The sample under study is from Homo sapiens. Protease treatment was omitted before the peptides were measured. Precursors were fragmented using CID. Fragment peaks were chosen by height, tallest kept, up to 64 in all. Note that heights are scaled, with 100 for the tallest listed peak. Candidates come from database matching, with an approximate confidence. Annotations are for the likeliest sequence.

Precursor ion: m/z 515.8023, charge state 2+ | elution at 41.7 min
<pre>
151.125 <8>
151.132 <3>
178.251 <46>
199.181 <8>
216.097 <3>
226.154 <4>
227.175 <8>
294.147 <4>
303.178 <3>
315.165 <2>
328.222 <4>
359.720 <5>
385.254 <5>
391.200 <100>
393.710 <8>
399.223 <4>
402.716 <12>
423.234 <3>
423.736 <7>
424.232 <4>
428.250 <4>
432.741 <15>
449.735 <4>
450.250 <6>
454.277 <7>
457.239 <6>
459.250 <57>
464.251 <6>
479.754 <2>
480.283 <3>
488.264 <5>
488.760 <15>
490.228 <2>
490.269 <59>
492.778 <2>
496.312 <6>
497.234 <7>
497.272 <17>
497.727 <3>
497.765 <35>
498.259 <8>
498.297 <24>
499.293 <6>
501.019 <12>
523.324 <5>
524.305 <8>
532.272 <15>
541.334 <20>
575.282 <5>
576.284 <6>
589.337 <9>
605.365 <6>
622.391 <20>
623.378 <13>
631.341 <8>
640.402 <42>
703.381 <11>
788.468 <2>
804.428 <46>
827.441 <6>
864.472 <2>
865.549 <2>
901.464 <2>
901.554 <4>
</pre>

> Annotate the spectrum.
294.147 → y2 +KM[Oxidation]
391.200 → y3 +P
490.269 → y4 +V
589.337 → y5 +V
703.381 → y6 +N
804.428 → y7 +T
402.716 → y7(2+)
227.175 → b2 +IL
328.222 → b3 +T
541.334 → b5 +NV
640.402 → b6 +V
865.549 → b8 +PK
393.710 → y7-H2O(2+)
450.250 → y8-H2O(2+)
523.324 → b5-H2O
524.305 → b5-NH3
622.391 → b6-H2O
623.378 → b6-NH3
199.181 → a2
216.097 → internal-TN
226.154 → internal-PK
315.165 → internal-TNV
428.250 → internal-LTNV

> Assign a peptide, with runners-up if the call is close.
ILTNVVPKM[Oxidation] [99%]